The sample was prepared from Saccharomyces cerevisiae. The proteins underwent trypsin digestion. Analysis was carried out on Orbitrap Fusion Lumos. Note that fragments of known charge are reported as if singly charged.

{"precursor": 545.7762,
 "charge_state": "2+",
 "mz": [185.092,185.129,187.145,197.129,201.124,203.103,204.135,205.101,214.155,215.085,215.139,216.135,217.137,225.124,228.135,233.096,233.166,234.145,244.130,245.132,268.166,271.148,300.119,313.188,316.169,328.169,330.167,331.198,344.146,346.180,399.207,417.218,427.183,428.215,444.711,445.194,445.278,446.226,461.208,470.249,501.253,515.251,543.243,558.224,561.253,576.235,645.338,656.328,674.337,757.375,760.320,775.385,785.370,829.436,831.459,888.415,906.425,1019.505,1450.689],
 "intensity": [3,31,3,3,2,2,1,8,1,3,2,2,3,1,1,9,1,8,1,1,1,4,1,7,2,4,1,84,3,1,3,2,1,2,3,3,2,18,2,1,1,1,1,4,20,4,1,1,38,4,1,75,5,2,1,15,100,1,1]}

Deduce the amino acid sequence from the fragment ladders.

The precursor ion (m/z 545.7762, charge 2+) has a neutral mass of 1089.538 Da.

We read the y series from the C-terminus, starting from water plus a proton (19.018):
y2 234.145: +215.127 = a gap (could be K + S, in either order)
y3 331.198: +97.053 = P
y4 446.226: +115.028 = D
y5 561.253: +115.027 = D
y6 674.337: +113.084 = L/I
y7 775.385: +101.048 = T
y8 906.425: +131.040 = M
y9 1019.505: +113.080 = L/I
Spacing between the final y ion and MH+: 71.04 = A

b ions read from the N-terminal end; the starting point is a proton (1.007):
b2 185.129: +184.122 = a gap (could be A + L/I, in either order)
b3 316.169: +131.040 = M
b4 417.218: +101.049 = T

Putting the steps together: ALMTLDDP<215.127>. This is not a full sequence. Any L could be I.

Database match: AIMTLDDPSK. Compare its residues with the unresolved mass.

SK weighs 215.127, for the gap of 215.127.
Whole peptide: calculated 1089.538 Da, measured 1089.538.

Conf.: high
Peak assignments: 185.092: internal-PS, 185.129: b(2), 187.145: internal-TL-CO, 197.129: internal-TL-H2O, 205.101: internal-MT-CO, 215.085: internal-MT-H2O, 215.139: internal-TL, 216.135: y(2)-H2O, 217.137: internal-IM-CO, 233.096: internal-MT, 234.145: y(2), 245.132: internal-IM, 300.119: internal-DPS, 313.188: y(3)-H2O, 316.169: b(3), 328.169: internal-IMT-H2O, 330.167: internal-TLD, 331.198: y(3), 344.146: internal-LDD, 346.180: internal-IMT, 399.207: b(4)-H2O, 417.218: b(4), 428.215: y(4)-H2O, 444.711: y(8)-H2O++, 445.194: internal-TLDD, 446.226: y(4), 461.208: internal-MTLD, 501.253: y(9)-H2O++, 543.243: y(5)-H2O, 561.253: y(5), 656.328: y(6)-H2O, 674.337: y(6), 757.375: y(7)-H2O, 775.385: y(7), 888.415: y(8)-H2O, 906.425: y(8), 1019.505: y(9)